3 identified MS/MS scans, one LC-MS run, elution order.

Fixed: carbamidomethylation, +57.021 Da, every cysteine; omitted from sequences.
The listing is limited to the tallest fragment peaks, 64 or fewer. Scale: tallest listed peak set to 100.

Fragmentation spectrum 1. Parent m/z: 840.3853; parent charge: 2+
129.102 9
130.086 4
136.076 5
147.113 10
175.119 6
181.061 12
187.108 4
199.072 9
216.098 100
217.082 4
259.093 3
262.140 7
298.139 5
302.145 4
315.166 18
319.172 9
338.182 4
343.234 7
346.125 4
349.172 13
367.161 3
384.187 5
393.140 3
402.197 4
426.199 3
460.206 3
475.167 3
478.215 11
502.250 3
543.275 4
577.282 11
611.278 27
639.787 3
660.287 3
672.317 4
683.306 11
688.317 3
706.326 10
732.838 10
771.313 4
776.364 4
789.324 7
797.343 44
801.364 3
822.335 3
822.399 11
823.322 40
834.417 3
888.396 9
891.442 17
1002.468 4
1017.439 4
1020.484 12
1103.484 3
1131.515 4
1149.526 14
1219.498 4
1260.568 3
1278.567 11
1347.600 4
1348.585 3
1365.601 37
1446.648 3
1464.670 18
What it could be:
* SQVSEEEGKEVESDK 99%
PTMs: none
Molecular formula: C67H110N18O32
Calculated monoisotopic mass: 1678.7534 Da
Backbone bonds with an ion: 13 of 14
Source protein: Protein 4.1 (EPB41, P11171)
Protein's organism: Homo sapiens
Observed mass: 1678.756 Da
Assignments:
y1-H2O	129.102
y1-NH3	130.086
y1	147.113
int. VS	187.108
b2-NH3	199.072
b2	216.098
int. SE	217.082
int. EE	259.093
y2	262.140
b3-NH3	298.139
b3	315.166
int. SEE	346.125
y3	349.172
b4-H2O	384.187
b4	402.197
y4-H2O	460.206
int. SEEE	475.167
y4	478.215
y5	577.282
y11++	639.787
b6	660.287
y12++	683.306
y6-H2O	688.317
y6	706.326
y13++	732.838
b7-H2O	771.313
b7	789.324
y7	834.417
y8	891.442
y9-H2O	1002.468
y9	1020.484
b10	1103.484
y10-H2O	1131.515
y10	1149.526
y11-H2O	1260.568
y11	1278.567
y12-H2O	1347.600
y12-NH3	1348.585
y12	1365.601
y13-H2O	1446.648
y13	1464.670

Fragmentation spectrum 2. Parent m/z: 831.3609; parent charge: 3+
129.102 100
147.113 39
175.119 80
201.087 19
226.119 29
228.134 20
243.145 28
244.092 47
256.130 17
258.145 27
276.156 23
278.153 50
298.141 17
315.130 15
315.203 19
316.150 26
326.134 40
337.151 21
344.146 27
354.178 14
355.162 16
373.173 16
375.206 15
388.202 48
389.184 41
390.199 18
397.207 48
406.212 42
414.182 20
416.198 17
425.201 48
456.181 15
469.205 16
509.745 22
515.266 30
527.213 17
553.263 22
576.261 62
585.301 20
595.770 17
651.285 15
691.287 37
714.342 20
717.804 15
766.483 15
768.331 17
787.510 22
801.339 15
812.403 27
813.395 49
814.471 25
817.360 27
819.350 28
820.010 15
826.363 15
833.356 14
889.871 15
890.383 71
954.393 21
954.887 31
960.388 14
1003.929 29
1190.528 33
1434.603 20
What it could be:
* (+43.01)-AENKVENETDEGDKAQDGENEK 98%
PTMs: carbamylation on the N-terminus
Molecular formula: C97H154N30O47
Calculated monoisotopic mass: 2491.0583 Da
Backbone bonds with an ion: 15 of 21
Source protein: SWI/SNF complex subunit SMARCC1 (SMARCC1, Q92922)
Protein's organism: Homo sapiens
Observed mass: 2491.061 Da
Assignments:
y1-H2O	129.102
y1	147.113
b2	244.092
y2-H2O	258.145
y2	276.156
int. AQD	315.130
y3-NH3	373.173
y3	390.199
b4-NH3	469.205
y9++	509.745
y5	576.261
b5	585.301
y11++	595.770
y12-H2O++	651.285
y6	691.287
b6	714.342
y13++	717.804
y14++	768.331
y7-H2O	801.339
y7	819.350
y16++	889.871
y8	890.383
y17++	954.393
y17++ isotope	954.887
y18++	1003.929
y11	1190.528
y13	1434.603

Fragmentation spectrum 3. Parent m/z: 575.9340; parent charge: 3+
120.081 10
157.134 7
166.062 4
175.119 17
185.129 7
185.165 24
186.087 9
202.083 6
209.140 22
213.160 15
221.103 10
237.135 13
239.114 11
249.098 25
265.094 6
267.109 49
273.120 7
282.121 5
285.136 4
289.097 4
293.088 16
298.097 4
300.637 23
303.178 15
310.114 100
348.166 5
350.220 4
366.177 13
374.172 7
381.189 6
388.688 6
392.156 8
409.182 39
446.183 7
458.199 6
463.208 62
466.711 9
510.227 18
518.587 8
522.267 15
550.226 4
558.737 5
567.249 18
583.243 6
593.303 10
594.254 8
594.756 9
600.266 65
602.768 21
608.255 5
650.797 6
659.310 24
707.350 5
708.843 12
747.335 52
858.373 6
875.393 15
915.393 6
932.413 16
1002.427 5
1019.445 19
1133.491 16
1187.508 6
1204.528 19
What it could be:
* (+43.01)-EHVIANSGQFHCQR 99%
PTMs: carbamylation on the N-terminus
Molecular formula: C71H108N26O23S
Calculated monoisotopic mass: 1724.7801 Da
Backbone bonds with an ion: 13 of 13
Source protein: Nck-associated protein 1-like (NCKAP1L, P55160)
Protein's organism: Homo sapiens
Observed mass: 1724.780 Da
Assignments:
imm. F	120.081
int. IA-CO	157.134
y1	175.119
int. IA	185.129
int. VI-CO	185.165
int. AN	186.087
int. NS	202.083
int. HV-CO	209.140
int. VI	213.160
int. HV	237.135
int. ANS	273.120
a2	282.121
int. FH	285.136
int. CQ	289.097
int. HC	298.097
y4++	300.637
y2	303.178
b2	310.114
int. HVI	350.220
y5++	374.172
a3	381.189
b7-H2O++	388.688
b3	409.182
y3-NH3	446.183
y7-NH3++	458.199
y3	463.208
y7++	466.711
y8++	510.227
y13+++	518.587
b4	522.267
y9-NH3++	558.737
y9++	567.249
y4-NH3	583.243
b5	593.303
y10-NH3++	594.254
y10-NH3++ isotope	594.756
y4	600.266
y10++	602.768
y11-NH3++	650.797
y11++	659.310
b6	707.350
y12++	708.843
y5	747.335
y6-NH3	858.373
y6	875.393
y7-NH3	915.393
y7	932.413
y8-NH3	1002.427
y8	1019.445
y9	1133.491
y10-NH3	1187.508
y10	1204.528

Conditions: The sample analysed here came from Homo sapiens. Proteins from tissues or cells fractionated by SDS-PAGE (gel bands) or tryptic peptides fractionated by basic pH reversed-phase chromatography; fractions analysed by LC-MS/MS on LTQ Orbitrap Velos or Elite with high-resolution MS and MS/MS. Experimental condition: clinical group: histologically normal; time: adult; material: CD4+ T cells; extract: basic reversed-phase peptide fractionation; method: basic reversed-phase fractionation, LTQ Orbitrap Elite; fraction: 15. Enzyme: trypsin. Fragmentation method: HCD.